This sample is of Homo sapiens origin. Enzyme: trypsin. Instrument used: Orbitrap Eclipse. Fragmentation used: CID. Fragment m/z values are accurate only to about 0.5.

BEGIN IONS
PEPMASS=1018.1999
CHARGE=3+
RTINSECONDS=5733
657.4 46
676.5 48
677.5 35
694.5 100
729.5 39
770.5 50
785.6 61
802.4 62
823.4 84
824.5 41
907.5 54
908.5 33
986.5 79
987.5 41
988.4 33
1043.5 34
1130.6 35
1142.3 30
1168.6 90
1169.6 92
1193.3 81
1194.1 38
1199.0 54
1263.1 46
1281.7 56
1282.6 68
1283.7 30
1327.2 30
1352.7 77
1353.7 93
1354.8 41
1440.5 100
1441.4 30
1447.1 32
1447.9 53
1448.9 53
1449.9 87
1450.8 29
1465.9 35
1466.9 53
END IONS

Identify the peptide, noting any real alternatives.
[TMTpro]-EQNFYGSQESIIALC[Carbamidomethyl]THLQQLIR (almost certain)

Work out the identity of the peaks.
{"y5": 657.4, "y6": 770.5, "b4": 823.4, "b4 M+1": 824.5, "y7": 907.5, "y7 M+1": 908.5, "b5": 986.5, "b5 M+1": 987.5, "b6": 1043.5, "b7": 1130.6, "b17++": 1142.3, "y9": 1168.6, "y10": 1281.7, "y11": 1352.7, "y12": 1465.9}

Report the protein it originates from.
Damage-control phosphatase ARMT1 (ARMT1, Q9H993), residues 145 to 167.